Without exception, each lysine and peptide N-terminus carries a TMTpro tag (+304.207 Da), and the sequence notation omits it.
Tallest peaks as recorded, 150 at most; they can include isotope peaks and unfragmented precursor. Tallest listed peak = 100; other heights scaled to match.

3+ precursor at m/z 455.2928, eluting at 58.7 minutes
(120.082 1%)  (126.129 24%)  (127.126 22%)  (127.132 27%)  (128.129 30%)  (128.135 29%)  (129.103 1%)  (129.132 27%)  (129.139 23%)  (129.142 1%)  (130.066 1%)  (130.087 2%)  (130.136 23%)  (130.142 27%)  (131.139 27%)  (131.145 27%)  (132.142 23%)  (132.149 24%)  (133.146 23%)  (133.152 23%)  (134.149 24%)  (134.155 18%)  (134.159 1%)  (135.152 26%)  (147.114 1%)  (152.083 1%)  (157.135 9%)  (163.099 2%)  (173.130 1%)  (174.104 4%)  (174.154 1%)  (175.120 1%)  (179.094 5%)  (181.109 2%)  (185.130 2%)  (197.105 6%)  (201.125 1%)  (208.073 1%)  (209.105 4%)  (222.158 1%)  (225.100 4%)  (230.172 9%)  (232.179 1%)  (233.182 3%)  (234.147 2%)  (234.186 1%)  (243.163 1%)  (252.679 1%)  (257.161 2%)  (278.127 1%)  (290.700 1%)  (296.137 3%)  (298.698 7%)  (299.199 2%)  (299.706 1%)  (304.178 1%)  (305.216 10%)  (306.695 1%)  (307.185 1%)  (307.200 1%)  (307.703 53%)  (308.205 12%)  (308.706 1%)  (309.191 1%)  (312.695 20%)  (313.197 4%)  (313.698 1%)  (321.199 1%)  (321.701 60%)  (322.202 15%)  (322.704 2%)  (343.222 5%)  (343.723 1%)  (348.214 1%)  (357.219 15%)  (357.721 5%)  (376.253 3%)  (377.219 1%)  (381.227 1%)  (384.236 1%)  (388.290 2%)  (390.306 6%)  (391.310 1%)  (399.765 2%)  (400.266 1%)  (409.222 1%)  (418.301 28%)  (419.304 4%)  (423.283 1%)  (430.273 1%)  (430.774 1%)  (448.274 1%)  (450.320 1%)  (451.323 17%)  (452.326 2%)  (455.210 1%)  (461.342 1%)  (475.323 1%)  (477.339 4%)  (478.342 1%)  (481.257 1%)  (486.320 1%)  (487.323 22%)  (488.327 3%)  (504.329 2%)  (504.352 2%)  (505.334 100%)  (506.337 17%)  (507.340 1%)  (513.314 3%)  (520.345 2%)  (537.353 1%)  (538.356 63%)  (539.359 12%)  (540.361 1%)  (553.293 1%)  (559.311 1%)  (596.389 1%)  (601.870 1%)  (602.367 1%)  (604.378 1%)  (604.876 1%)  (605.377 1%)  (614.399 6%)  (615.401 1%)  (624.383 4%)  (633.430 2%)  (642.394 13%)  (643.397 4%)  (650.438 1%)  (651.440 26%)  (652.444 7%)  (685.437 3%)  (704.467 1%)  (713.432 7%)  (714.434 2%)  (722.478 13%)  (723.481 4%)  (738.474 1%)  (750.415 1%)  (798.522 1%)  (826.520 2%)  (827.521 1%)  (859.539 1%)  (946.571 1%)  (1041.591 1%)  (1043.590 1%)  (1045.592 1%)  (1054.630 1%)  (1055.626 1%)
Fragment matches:
y1 +K	451.323
y2 +S	538.356
y3 +I	651.440
y4 +A	722.478
y5 +H	859.539
y5²⁺	430.273
y6 +S	946.571
b1 +L	418.301
b2 +S	505.334
b3 +H	642.394
b3²⁺	321.701
b4 +A	713.432
b4²⁺	357.219
b5 +I	826.520
y2-H2O	520.345
y3-H2O	633.430
y4-H2O	704.467
b2-H2O	487.323
b3-H2O	624.383
b3-H2O²⁺	312.695
b4-H2O²⁺	348.214
b6-H2O²⁺	448.274
a1	390.306
a2	477.339
a3	614.399
a4	685.437
a5	798.522
int AI-CO	157.135
int IS-CO	173.130
int HA-CO	181.109
int AI	185.130
int SH-CO	197.105
int IS	201.125
int HA	209.105
int SH	225.100
int SHA-H2O	278.127
int SHA	296.137
int SHAI	409.222
cleaved tag	305.216
reporter ion	126.129
reporter ion	127.126
reporter ion	127.132
reporter ion	128.129
reporter ion	128.135
reporter ion	129.132
reporter ion	129.139
reporter ion	129.142
reporter ion	130.136
reporter ion	130.142
reporter ion	131.139
reporter ion	131.145
reporter ion	132.142
reporter ion	132.149
reporter ion	133.146
reporter ion	133.152
reporter ion	134.149
reporter ion	134.155
reporter ion	134.159
reporter ion	135.152
b3-H2O²⁺ iso1	313.197
b3-H2O²⁺ iso2	313.698
b3²⁺ iso1	322.202
b3²⁺ iso2	322.704
b4²⁺ iso1	357.721
a1 iso1	391.310
b1 iso1	419.304
y5²⁺ iso1	430.774
y1 iso1	452.326
a2 iso1	478.342
b2-H2O iso1	488.327
b2 iso1	506.337
b2 iso2	507.340
y2 iso1	539.359
y2 iso2	540.361
a3 iso1	615.401
b3 iso1	643.397
y3 iso1	652.444
b4 iso1	714.434
y4 iso1	723.481
b5 iso1	827.521
Leading candidate: LSHAISK (almost certain, 99%)
Calculated monoisotopic mass: 1362.8480 Da; Precursor error: +6.3 ppm; Share of listed intensity explained: 85%; Cleavages seen: 6 of 6; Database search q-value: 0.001; Protein match: Dystrobrevin beta (Dtnb, O70585); Residues: 299-305; Measured neutral mass: 1362.857 Da; Stretches of unproven order: none

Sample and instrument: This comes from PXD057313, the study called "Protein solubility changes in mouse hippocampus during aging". The analysed material came from Mus musculus. Recorded for this sample: run type: fraction series; material: hippocampus; fraction: 11. Protein cleavage by trypsin. Spectra from Orbitrap Exploris 480, fragmentation method HCD.